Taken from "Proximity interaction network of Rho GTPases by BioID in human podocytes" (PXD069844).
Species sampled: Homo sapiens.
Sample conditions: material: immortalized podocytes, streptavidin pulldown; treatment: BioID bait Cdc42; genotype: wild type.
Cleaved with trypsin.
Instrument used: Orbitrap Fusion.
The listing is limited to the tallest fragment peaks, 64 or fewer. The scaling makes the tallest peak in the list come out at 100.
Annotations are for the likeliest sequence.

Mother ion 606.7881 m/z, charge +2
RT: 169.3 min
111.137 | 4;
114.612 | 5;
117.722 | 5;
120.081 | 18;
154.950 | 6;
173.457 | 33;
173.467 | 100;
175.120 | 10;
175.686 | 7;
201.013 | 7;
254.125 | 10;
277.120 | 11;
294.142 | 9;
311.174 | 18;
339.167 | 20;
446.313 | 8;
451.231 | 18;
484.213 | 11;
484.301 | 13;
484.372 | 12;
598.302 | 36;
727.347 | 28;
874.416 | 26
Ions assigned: y1 +R at 175.120; y3 +FE at 451.231; y4 +F at 598.302; y5 +E at 727.347; y6 +F at 874.416; b3 +[Gln->pyro-Glu]-QNI at 339.167; a3 at 311.174; int(FE) at 277.120; imm. F at 120.081
Candidates:
* [Gln->pyro-Glu]-QNIFEFFER	confident, 99%
Mods: cyclisation to pyroglutamate on the N-terminus; Theoretical neutral mass: 1211.5611 Da; Precursor mass error: +0.4 ppm; Bond coverage: 5 of 8; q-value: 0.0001; Protein: CCAAT/enhancer-binding protein zeta (CEBPZ, Q03701); Location: 164-172; Species: Homo sapiens; Neutral mass: 1211.562 Da; Stretches of unproven order: Q1-I3, F7-E8